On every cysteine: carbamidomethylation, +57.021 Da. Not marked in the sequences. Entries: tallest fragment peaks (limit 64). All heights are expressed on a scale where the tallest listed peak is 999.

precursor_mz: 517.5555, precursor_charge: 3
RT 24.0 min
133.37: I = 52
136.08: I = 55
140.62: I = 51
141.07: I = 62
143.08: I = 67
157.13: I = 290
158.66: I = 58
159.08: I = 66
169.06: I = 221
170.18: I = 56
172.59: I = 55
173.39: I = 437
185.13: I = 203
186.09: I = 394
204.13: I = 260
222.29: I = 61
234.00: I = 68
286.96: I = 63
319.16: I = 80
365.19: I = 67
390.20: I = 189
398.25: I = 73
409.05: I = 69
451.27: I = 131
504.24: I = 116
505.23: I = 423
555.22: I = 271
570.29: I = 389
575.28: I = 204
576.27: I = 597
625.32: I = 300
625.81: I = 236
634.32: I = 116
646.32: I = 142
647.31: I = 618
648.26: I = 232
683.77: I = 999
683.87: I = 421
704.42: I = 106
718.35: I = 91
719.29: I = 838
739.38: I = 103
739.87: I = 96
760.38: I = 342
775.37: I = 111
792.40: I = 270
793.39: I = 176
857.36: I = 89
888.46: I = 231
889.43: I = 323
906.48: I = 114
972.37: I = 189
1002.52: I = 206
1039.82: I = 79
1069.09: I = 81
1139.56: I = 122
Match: LAAGEHDDW[+31.9898]EGYR (confidence 0.80); alternatively something else (confidence 0.20)
Observed mass: 1549.645 Da
Matched peaks:
133.37: I = 52 "unassigned"
136.08: I = 55 "imm(Y)"
140.62: I = 51 "unassigned"
141.07: I = 62 "unassigned"
143.08: I = 67 "unassigned"
157.13: I = 290 "a_2+"
158.66: I = 58 "unassigned"
159.08: I = 66 "unassigned"
169.06: I = 221 "unassigned"
170.18: I = 56 "unassigned"
172.59: I = 55 "unassigned"
173.39: I = 437 "unassigned"
185.13: I = 203 "b_2+"
186.09: I = 394 "unassigned"
204.13: I = 260 "unassigned"
222.29: I = 61 "unassigned"
234.00: I = 68 "unassigned"
286.96: I = 63 "unassigned"
319.16: I = 80 "unassigned"
365.19: I = 67 "unassigned"
390.20: I = 189 "unassigned"
398.25: I = 73 "unassigned"
409.05: I = 69 "unassigned"
451.27: I = 131 "unassigned"
504.24: I = 116 "unassigned"
505.23: I = 423 "unassigned"
555.22: I = 271 "y_8++"
570.29: I = 389 "unassigned"
575.28: I = 204 "unassigned"
576.27: I = 597 "unassigned"
625.32: I = 300 "unassigned"
625.81: I = 236 "unassigned"
634.32: I = 116 "unassigned"
646.32: I = 142 "unassigned"
647.31: I = 618 "unassigned"
648.26: I = 232 "y_10++"
683.77: I = 999 "y_11++"
683.87: I = 421 "unassigned"
704.42: I = 106 "unassigned"
718.35: I = 91 "unassigned"
719.29: I = 838 "y_12++"
739.38: I = 103 "unassigned"
739.87: I = 96 "unassigned"
760.38: I = 342 "unassigned"
775.37: I = 111 "unassigned"
792.40: I = 270 "unassigned"
793.39: I = 176 "unassigned"
857.36: I = 89 "unassigned"
888.46: I = 231 "unassigned"
889.43: I = 323 "unassigned"
906.48: I = 114 "unassigned"
972.37: I = 189 "y_7+"
1002.52: I = 206 "unassigned"
1039.82: I = 79 "unassigned"
1069.09: I = 81 "unassigned"
1139.56: I = 122 "unassigned"

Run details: Sample: Ferrimicrobium acidiphilum DSM 19497. Sample details: run type: fraction series; strain: DSM 19497; material: cells; fraction: basic reverse phase fraction 04. Proteins were cut into peptides with trypsin. MS2 spectra: HCD, acquired on Orbitrap Fusion.